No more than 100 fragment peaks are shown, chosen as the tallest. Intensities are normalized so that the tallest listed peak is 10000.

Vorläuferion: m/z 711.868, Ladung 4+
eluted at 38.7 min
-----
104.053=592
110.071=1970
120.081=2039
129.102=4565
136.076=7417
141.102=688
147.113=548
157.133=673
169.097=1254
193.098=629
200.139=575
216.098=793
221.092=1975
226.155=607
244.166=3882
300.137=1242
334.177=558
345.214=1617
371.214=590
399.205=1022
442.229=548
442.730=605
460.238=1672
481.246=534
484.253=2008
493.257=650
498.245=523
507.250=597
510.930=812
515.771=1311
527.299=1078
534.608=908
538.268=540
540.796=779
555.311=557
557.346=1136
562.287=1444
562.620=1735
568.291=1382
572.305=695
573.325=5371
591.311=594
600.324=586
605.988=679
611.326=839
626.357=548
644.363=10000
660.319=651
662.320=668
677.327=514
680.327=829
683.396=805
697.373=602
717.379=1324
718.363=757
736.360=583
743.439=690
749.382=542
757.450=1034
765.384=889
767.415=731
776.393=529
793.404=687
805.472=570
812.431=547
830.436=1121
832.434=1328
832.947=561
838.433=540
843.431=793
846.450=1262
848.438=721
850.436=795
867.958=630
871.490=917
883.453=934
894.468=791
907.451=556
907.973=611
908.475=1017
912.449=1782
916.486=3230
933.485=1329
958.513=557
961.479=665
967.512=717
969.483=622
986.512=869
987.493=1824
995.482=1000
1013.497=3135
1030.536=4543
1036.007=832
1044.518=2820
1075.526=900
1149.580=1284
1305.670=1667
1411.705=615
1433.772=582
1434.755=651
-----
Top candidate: YGLSSKEFTPAMVKGVYDNLALDTPK
Confidence: 99%
Not ruled out: n/a
PTMs: none; Molecular formula: C129H202N30O40S; Matched intensity: 63%; Cleavages seen: 20 of 25; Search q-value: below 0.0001; Taxon: Akkermansia muciniphila; Observed mass: 2843.443 Da; Order taken from the database: S4-E7, M12-V13, G15-V16
Peak assignments:
mz,ion
147.113,y1+
244.166,y2+
345.214,y3+
460.238,y4+
573.325,y5+
644.363,y6+
757.450,y7+
871.490,y8+
986.512,y9+
1149.580,y10+
1305.670,y12+
1433.772,y13+
717.379,y13++
832.434,y15++
867.958,y16++
916.486,y17++
611.326,y17+++
894.468,y25+++
221.092,b2+
334.177,b3+
765.384,b7+
912.449,b8+
1013.497,b9+
507.250,b9++
1411.705,b13+
848.438,b16++
987.493,b18++
1044.518,b19++
129.102,y1-H2O+
226.155,y2-H2O+
442.229,y4-H2O+
555.311,y5-H2O+
626.357,y6-H2O+
969.483,y9-NH3+
907.973,y17-NH3++
995.482,b9-H2O+
498.245,b9-H2O++
1036.007,b19-NH3++
193.098,a2+
141.102,internal PA-CO
169.097,internal PA
300.137,internal PAM
399.205,internal PAMV
527.299,internal PAMVK
104.053,imm. M
120.081,imm. F
136.076,imm. Y
908.475,y17-NH3++ 13C

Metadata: The sample was obtained from Akkermansia muciniphila ATCC BAA-835. Conditions of this sample: strain: MucT (ATCC BAA-835); material: cells; medium: basal medium; treatment: vehicle control; time: 21 h. The protease used was trypsin. For these measurements the instrument was Orbitrap Exploris 480 and fragmentation was done by HCD.